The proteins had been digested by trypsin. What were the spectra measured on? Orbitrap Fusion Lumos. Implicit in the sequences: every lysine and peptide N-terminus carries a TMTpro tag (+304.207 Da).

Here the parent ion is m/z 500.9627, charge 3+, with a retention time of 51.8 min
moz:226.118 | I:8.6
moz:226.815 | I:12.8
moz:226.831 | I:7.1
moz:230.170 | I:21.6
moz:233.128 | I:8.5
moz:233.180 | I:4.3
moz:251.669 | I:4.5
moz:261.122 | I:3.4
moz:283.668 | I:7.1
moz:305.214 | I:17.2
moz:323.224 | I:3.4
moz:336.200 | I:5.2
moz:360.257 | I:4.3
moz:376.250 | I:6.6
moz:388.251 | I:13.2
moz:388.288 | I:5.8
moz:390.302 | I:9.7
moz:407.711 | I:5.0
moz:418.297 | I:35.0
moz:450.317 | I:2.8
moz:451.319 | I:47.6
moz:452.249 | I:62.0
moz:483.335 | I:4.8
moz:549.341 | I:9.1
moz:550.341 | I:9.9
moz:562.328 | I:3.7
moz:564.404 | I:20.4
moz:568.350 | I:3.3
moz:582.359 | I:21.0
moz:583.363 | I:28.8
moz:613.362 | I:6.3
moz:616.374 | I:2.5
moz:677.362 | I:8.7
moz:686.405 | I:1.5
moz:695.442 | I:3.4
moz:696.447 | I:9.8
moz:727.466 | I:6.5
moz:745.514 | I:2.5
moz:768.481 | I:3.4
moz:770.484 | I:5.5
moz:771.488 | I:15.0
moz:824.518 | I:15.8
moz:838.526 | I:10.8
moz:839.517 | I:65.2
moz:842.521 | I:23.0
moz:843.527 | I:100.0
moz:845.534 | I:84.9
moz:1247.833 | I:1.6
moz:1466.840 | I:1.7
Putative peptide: M[Oxidation]PQPYIK [very strong]
Monoisotopic mass: 1499.8667 Da
Intensity explained: 24%
Bonds covered: 5 of 6
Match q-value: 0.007
Neutral mass: 1499.866 Da
Labelled peaks:
tag ion 305.214
y1 451.319
b1 452.249
y2 564.404
b3-CH4SO 613.362
b3 677.362
y3 727.466
y4 824.518